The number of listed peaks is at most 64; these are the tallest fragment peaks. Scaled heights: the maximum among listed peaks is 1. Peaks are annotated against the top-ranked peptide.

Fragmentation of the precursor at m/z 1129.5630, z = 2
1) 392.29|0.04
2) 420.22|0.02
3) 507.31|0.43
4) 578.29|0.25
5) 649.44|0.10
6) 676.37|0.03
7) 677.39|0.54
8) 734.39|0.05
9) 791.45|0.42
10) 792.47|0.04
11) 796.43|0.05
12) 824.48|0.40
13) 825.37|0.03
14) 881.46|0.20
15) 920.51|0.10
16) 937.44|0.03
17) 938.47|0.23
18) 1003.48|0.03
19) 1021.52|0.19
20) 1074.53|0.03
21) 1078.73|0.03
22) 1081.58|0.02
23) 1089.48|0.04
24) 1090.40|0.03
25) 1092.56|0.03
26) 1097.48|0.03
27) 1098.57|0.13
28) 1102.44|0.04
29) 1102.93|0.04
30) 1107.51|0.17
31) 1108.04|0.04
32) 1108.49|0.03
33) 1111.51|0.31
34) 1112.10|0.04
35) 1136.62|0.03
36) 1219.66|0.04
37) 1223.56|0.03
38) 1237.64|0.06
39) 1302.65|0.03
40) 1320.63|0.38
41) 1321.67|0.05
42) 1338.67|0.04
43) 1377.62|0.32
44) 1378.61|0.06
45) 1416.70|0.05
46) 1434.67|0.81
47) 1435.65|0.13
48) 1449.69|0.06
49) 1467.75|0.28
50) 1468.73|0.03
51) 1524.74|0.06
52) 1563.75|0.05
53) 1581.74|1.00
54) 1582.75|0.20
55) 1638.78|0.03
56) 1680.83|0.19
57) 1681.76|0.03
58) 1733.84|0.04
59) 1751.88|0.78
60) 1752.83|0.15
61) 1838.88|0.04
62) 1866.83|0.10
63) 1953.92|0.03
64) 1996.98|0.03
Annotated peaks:
y4	420.22
y8	734.39
y9	791.45
y11	1021.52
y13	1223.56
y14	1320.63
y15	1377.62
y16	1434.67
y17	1581.74
y18	1680.83
y19	1751.88
y20	1866.83
b1	392.29
b3	578.29
b5	824.48
b6	881.46
b7	938.47
b9	1136.62
b10	1237.64
b11	1338.67
b12	1467.75
b13	1524.74
b15	1638.78
b17	1838.88
b19	1996.98
y11-18	1003.48
y14-18	1302.65
y16-18	1416.70
b10-18	1219.66
b12-18	1449.69
a4	649.44
a5	796.43
b2 or y5	507.31
y7 or b4	677.39
b7-18 or y10	920.51
y9 isotope	792.47
b5 isotope	825.37
y15 isotope	1378.61
y16 isotope	1435.65
b12 isotope	1468.73
y17 isotope	1582.75
y18 isotope	1681.76
y19 isotope	1752.83
Hits:
#1 [+304.2071]-SDAVFGGPTTTEGGGLSGTSR | 99%
PTMs: a TMTpro tag on the N-terminus; Formula: C88[13C]7H153N25[15N]2O36; Theoretical neutral mass: 2257.1147 Da; Precursor error: -1.4 ppm; Intensity explained: 87%; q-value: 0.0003; Source protein: Secreted protein (KY5_0109c, A0A291Q0V4); Location: 204-224; Organism: Streptomyces formicae; Observed mass: 2257.111 Da; Residues whose order the peaks leave open: L16-S17, G18-T19, S20-R21

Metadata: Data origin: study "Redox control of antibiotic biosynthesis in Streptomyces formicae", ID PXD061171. Sample: Streptomyces formicae. Conditions of this sample: material: whole-cell biomass; medium: SFM agar; time: 5 days growth. Enzymatic digestion was performed using trypsin. Setup: Orbitrap Eclipse, CID. Low-resolution MS/MS; allow 0.5 m/z on fragment masses.